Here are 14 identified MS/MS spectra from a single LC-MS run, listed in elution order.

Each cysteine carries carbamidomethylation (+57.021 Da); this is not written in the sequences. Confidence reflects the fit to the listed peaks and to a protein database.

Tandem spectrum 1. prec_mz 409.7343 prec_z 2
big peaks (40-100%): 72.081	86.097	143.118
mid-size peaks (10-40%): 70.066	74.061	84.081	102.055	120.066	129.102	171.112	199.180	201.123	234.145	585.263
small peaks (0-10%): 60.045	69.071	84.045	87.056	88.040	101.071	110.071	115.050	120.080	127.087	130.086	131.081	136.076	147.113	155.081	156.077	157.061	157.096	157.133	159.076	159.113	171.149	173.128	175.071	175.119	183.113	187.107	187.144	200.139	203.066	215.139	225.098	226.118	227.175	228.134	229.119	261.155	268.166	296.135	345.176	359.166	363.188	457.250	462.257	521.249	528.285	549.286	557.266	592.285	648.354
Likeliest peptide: AVVSVESK (99%)
Precursor error: -0.6 ppm | Protein: Very long-chain specific acyl-CoA dehydrogenase, mitochondrial (acadvl, A0AB32TU96)
Ions assigned: 60.045 (S immonium), 72.081 (V immonium), 84.045 (E-H2O immonium), 84.081 (K-NH3 immonium), 102.055 (E immonium), 129.102 (y1-H2O), 130.086 (y1-NH3), 143.118 (a2), 147.113 (y1), 171.112 (b2), 234.145 (y2), 345.176 (y3-H2O), 363.188 (y3), 462.257 (y4), 549.286 (y5), 648.354 (y6)

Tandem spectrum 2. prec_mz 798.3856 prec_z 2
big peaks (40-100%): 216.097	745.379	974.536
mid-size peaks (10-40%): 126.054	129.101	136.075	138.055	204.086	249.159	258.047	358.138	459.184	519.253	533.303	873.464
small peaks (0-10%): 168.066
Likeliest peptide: TNNEYTKPDGTVTR (90%)
Precursor error: -1.3 ppm | Protein: Zonadhesin, like isoform X1 (zanl, A0AC58FX22)
Ions assigned: 136.075 (Y immonium), 216.097 (b2), 459.184 (b4), 533.303 (y5), 745.379 (y7), 873.464 (y8), 974.536 (y9)

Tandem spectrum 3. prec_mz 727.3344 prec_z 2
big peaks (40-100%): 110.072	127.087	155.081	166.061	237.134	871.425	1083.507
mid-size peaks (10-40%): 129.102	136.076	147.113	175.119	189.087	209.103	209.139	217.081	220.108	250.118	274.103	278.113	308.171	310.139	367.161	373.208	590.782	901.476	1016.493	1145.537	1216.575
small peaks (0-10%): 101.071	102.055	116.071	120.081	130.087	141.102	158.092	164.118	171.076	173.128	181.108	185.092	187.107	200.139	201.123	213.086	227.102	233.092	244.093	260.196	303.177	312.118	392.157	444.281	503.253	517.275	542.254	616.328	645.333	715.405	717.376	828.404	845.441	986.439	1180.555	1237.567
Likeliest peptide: SEGPPDPEQNVER (99%)
Precursor error: +4.2 ppm | Protein: Ryanodine receptor 3 isoform X1 (ryr3, A0A8M3ALN1)
Ions assigned: 101.071 (Q immonium), 102.055 (E immonium), 158.092 (y1-NH3), 175.119 (y1), 189.087 (a2), 217.081 (b2), 274.103 (b3), 310.139 (PPD internal), 367.161 (GPPD internal), 517.275 (y4), 542.254 (y9++), 590.782 (y10++), 645.333 (y5), 871.425 (y7), 986.439 (y8), 1083.507 (y9), 1180.555 (y10), 1237.567 (y11)

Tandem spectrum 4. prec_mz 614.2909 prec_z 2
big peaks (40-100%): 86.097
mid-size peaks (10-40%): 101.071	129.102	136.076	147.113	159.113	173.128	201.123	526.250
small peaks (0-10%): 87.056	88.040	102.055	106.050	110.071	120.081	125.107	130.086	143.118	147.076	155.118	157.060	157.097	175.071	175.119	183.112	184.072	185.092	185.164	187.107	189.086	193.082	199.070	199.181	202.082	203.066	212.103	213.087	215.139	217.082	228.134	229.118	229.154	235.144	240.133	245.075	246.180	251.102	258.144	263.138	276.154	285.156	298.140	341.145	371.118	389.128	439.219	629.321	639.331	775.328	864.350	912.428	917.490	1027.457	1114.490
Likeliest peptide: LSDGSEISYEK (99%)
Precursor error: +0.5 ppm | Protein: Apoptosis-inducing factor 1, mitochondrial (aifm1, A0A8M2BCB6)
Ions assigned: 86.097 (L/I immonium), 88.040 (D immonium), 102.055 (E immonium), 129.102 (y1-H2O), 130.086 (y1-NH3), 136.076 (Y immonium), 147.113 (y1), 173.128 (a2), 175.071 (SD-CO internal), 183.112 (b2-H2O), 189.086 (SE-CO internal), 199.070 (SE-H2O internal), 201.123 (b2), 203.066 (SD internal), 217.082 (SE internal), 251.102 (SY internal), 258.144 (y2-H2O), 276.154 (y2), 298.140 (b3-H2O), 389.128 (DGSE internal), 439.219 (y3), 526.250 (y4), 639.331 (y5), 912.428 (y8), 1027.457 (y9), 1114.490 (y10)

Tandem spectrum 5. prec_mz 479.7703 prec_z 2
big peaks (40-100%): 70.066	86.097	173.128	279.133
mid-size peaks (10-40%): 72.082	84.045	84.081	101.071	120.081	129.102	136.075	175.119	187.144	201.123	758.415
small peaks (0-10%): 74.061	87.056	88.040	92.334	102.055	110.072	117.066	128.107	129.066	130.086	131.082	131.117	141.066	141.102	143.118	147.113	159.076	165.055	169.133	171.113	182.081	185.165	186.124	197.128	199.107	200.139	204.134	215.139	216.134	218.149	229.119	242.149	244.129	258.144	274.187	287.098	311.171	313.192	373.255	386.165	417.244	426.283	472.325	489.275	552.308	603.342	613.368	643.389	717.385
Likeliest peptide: SLDGNVVVR (99%)
Precursor error: +1.8 ppm | Protein: Neural cell adhesion molecule 1a isoform X1 (ncam1a, A0AB32TEP5)
Ions assigned: 72.082 (V immonium), 86.097 (L/I immonium), 87.056 (N immonium), 88.040 (D immonium), 173.128 (a2), 175.119 (y1), 201.123 (b2), 274.187 (y2), 287.098 (DGN internal), 373.255 (y3), 386.165 (DGNV internal), 472.325 (y4), 643.389 (y6), 758.415 (y7)

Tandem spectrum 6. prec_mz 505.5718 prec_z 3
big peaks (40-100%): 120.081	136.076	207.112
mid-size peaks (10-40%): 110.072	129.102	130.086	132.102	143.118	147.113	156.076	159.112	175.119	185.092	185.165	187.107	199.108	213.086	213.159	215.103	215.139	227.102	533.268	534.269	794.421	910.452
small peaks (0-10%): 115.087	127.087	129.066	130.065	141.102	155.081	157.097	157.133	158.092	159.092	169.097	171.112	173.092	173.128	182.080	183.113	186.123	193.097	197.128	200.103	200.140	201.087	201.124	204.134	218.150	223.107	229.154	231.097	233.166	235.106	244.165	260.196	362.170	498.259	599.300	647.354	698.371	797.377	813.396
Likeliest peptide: AYGSPEPDVTWHR (99%)
Precursor error: -0.9 ppm
Ions assigned: 110.072 (H immonium), 136.076 (Y immonium), 158.092 (y1-NH3), 159.092 (W immonium), 175.119 (y1), 207.112 (a2), 235.106 (b2), 498.259 (y3), 599.300 (y4), 698.371 (y5), 813.396 (y6), 910.452 (y7)

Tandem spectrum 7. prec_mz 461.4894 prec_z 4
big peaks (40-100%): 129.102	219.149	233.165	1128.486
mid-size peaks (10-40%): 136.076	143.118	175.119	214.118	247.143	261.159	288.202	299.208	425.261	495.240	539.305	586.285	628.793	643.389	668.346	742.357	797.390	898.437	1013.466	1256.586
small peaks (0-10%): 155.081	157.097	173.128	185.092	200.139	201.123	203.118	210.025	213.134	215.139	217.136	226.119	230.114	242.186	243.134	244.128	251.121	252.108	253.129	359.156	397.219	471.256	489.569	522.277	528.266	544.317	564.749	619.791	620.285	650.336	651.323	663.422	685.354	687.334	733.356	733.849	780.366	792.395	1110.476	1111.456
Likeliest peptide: IFVGGIKDDTEENHLR (99%)
Precursor error: +0.7 ppm | Protein: Heterogeneous nuclear ribonucleoprotein A1 (hnrnpa1b, Q803K3)
Ions assigned: 129.102 (VG-CO internal), 157.097 (VG internal), 175.119 (y1), 213.134 (y3++), 214.118 (VGG internal), 219.149 (FV-CO internal), 233.165 (a2), 242.186 (IK internal), 244.128 (KD internal), 247.143 (FV internal), 252.108 (NH internal), 261.159 (b2), 288.202 (y2), 299.208 (GIK internal), 359.156 (KDD internal), 425.261 (y3), 495.240 (y13+++), 522.277 (y4-NH3), 528.266 (y14+++), 539.305 (y4), 564.749 (y9++), 619.791 (y10-H2O++), 620.285 (y10-NH3++), 628.793 (y10++), 650.336 (y5-H2O), 651.323 (y5-NH3), 668.346 (y5), 733.356 (y13-H2O++), 733.849 (y13-NH3++), 742.357 (y13++), 780.366 (y6-NH3), 797.390 (y6), 898.437 (y7), 1013.466 (y8), 1110.476 (y9-H2O), 1111.456 (y9-NH3), 1128.486 (y9), 1256.586 (y10)

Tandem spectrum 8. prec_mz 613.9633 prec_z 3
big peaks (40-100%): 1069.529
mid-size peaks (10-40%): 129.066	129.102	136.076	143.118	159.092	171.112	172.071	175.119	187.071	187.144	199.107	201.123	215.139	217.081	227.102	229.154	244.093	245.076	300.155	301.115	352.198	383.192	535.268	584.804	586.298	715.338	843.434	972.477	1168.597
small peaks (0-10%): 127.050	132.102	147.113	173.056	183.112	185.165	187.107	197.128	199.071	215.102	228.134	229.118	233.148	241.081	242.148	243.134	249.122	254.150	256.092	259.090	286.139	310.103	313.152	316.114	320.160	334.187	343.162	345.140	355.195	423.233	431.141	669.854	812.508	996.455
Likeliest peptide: AGDEEGIVPEKEYTFR (99%)
Precursor error: -0.3 ppm | Protein: Titin isoform X1 (ttn.2, A0AC58GHF7)
Ions assigned: 129.066 (b2), 136.076 (Y immonium), 175.119 (y1), 244.093 (b3), 300.155 (EGI internal), 316.114 (EEG internal), 355.195 (PEK internal), 423.233 (y3), 431.141 (GDEE internal), 535.268 (y8++), 584.804 (y9++), 586.298 (y4), 669.854 (y11++), 715.338 (y5), 843.434 (y6), 972.477 (y7), 1069.529 (y8), 1168.597 (y9)

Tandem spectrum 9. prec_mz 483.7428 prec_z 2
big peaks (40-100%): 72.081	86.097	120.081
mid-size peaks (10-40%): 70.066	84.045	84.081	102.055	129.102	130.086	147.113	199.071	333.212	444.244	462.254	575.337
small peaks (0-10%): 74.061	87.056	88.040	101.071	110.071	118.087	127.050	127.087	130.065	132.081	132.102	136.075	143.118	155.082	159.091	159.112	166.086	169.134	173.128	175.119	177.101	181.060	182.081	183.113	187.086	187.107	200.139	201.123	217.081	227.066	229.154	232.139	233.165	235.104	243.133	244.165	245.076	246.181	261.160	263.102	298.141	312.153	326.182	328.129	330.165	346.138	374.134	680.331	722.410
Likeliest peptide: EDFLESVK (99%)
Precursor error: +0.5 ppm | Protein: Acetylcholinesterase (ache, Q9DDE3)
Ions assigned: 72.081 (V immonium), 84.045 (E-H2O immonium), 84.081 (K-NH3 immonium), 86.097 (L/I immonium), 88.040 (D immonium), 102.055 (a1), 120.081 (F immonium), 129.102 (y1-H2O), 130.086 (y1-NH3), 147.113 (y1), 159.112 (SV-CO internal), 187.107 (SV internal), 217.081 (a2), 227.066 (b2-H2O), 229.154 (y2-NH3), 233.165 (FL-CO internal), 243.133 (LE internal), 245.076 (b2), 246.181 (y2), 261.160 (FL internal), 263.102 (DF internal), 312.153 (LES-H2O internal), 330.165 (LES internal), 333.212 (y3), 374.134 (b3-H2O), 444.244 (y4-H2O), 462.254 (y4), 575.337 (y5), 722.410 (y6)

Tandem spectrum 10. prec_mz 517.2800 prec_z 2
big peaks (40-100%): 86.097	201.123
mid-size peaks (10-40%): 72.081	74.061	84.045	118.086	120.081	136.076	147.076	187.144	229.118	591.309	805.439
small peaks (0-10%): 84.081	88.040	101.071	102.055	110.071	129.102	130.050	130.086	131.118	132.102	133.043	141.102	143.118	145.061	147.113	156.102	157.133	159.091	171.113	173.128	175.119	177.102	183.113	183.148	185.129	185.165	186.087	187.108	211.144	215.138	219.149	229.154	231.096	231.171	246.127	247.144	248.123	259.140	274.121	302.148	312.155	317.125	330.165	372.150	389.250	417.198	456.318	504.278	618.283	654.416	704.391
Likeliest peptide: DITISDITR (99%)
Precursor error: +0.3 ppm | Protein: Titin isoform X1 (ttn.1, A0AC58GHJ4)
Ions assigned: 74.061 (T immonium), 86.097 (L/I immonium), 88.040 (a1), 175.119 (y1), 187.144 (IT-CO internal), 201.123 (a2), 215.138 (IT internal), 229.118 (b2), 259.140 (y2-NH3), 312.155 (b3-H2O), 330.165 (b3), 389.250 (y3), 417.198 (TISD internal), 504.278 (y4), 591.309 (y5), 704.391 (y6), 805.439 (y7)

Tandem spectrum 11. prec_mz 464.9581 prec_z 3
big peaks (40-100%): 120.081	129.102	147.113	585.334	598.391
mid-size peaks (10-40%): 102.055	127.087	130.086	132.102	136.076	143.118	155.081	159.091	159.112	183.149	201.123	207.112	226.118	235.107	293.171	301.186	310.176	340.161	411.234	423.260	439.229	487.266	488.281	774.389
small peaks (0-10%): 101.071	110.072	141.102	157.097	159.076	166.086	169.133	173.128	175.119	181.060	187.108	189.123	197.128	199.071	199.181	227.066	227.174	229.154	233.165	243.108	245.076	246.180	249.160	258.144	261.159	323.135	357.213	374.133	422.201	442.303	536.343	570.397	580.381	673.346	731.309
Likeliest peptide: KLSLVGPLPGANVK (90%)
Precursor error: +1.7 ppm | Protein: Probable serine carboxypeptidase CPVL (cpvl, Q7ZU43)
Ions assigned: 129.102 (y1-H2O), 130.086 (y1-NH3), 147.113 (y1), 226.118 (PGA internal), 229.154 (y2-NH3), 243.108 (GAN internal), 246.180 (y2), 293.171 (y6++), 340.161 (PGAN internal), 357.213 (SLVG internal), 439.229 (PGANV internal), 442.303 (b4), 488.281 (y5), 570.397 (a6), 580.381 (b6-H2O), 585.334 (y6), 598.391 (b6)

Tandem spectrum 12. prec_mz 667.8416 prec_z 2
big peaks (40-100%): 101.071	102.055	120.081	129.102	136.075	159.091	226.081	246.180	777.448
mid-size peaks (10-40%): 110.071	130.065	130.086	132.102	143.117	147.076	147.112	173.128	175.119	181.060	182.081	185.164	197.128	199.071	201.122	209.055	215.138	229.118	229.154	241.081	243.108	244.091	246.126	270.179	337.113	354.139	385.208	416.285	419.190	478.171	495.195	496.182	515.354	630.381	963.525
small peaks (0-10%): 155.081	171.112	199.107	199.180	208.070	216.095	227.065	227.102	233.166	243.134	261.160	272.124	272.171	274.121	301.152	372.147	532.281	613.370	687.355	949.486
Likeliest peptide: ENQWFDVGIVK (99%)
Precursor error: +1.5 ppm
Ions assigned: 101.071 (Q immonium), 102.055 (a1), 120.081 (F immonium), 129.102 (y1-H2O), 130.086 (y1-NH3), 143.117 (GI-CO internal), 147.112 (y1), 159.091 (W immonium), 171.112 (GI internal), 216.095 (a2), 226.081 (b2-H2O), 227.065 (b2-NH3), 229.154 (y2-NH3), 243.108 (NQ internal), 244.091 (b2), 246.180 (y2), 270.179 (VGI internal), 272.124 (DVG internal), 354.139 (b3-H2O), 372.147 (b3), 385.208 (DVGI internal), 416.285 (y4), 419.190 (FDVG internal), 515.354 (y5), 630.381 (y6), 777.448 (y7), 963.525 (y8)

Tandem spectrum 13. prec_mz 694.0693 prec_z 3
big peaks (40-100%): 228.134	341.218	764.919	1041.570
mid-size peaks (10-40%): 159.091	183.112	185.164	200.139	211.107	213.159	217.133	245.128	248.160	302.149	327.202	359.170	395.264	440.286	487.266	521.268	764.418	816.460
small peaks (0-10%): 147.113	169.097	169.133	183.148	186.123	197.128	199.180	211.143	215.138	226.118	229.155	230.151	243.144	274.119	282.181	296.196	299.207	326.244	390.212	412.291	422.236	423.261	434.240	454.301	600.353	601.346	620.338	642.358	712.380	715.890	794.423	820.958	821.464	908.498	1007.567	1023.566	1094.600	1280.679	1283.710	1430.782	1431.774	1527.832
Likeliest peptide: INLVIPFGGKPQPVVSWTK (99%)
Precursor error: -1.0 ppm | Protein: Myosin-binding protein H (mybphb, A6H8Q3)
Ions assigned: 147.113 (y1), 159.091 (W immonium), 169.133 (PV-CO internal), 183.148 (IP-CO internal), 185.164 (LV-CO internal), 186.123 (GK internal), 197.128 (PV internal), 200.139 (a2), 211.107 (b2-NH3), 211.143 (IP internal), 213.159 (LV internal), 217.133 (PF-CO internal), 226.118 (PQ internal), 228.134 (b2), 230.151 (y2-H2O), 243.144 (GGK internal), 245.128 (PF internal), 248.160 (y2), 274.119 (SW internal), 296.196 (PVV internal), 302.149 (PFG internal), 326.244 (LVI internal), 327.202 (NLV internal), 341.218 (b3), 359.170 (PFGG internal), 390.212 (FGGK internal), 412.291 (a4), 422.236 (PQPV internal), 423.261 (b4-NH3), 434.240 (y3), 440.286 (b4), 487.266 (PFGGK internal), 521.268 (y4), 620.338 (y5), 642.358 (y12++), 715.890 (y13++), 764.418 (y14++), 764.919 (y14++ M+1), 816.460 (y7), 820.958 (y15++), 821.464 (y15++ M+1), 1023.566 (y9-H2O), 1041.570 (y9), 1283.710 (y12), 1430.782 (y13), 1431.774 (y13 M+1), 1527.832 (y14)

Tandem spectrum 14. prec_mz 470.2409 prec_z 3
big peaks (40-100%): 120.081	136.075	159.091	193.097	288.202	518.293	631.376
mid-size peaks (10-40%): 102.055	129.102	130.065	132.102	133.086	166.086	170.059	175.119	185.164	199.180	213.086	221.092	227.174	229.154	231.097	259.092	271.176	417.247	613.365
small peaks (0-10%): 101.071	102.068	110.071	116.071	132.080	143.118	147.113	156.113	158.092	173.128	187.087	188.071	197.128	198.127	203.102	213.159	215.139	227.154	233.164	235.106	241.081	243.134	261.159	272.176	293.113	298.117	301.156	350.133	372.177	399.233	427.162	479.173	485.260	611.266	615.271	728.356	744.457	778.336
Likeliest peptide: GYEEWLLTEIR (99%)
Precursor error: -1.8 ppm
Ions assigned: 102.055 (E immonium), 136.075 (Y immonium), 158.092 (y1-NH3), 159.091 (W immonium), 175.119 (y1), 193.097 (a2), 197.128 (LT-H2O internal), 199.180 (LL-CO internal), 203.102 (TE-CO internal), 213.086 (TE-H2O internal), 215.139 (LT internal), 221.092 (b2), 227.174 (LL internal), 231.097 (TE internal), 241.081 (EE-H2O internal), 243.134 (EI internal), 259.092 (EE internal), 271.176 (y2-NH3), 288.202 (y2), 293.113 (YE internal), 350.133 (b3), 399.233 (y3-H2O), 417.247 (y3), 479.173 (b4), 518.293 (y4), 613.365 (y5-H2O), 631.376 (y5), 744.457 (y6), 778.336 (b6)

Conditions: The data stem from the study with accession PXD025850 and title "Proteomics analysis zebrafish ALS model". The sample was sourced from Danio rerio. Sample conditions: material: whole larvae; time: 6 days post fertilization. Cleavage enzyme: trypsin. The spectra were recorded on Q Exactive.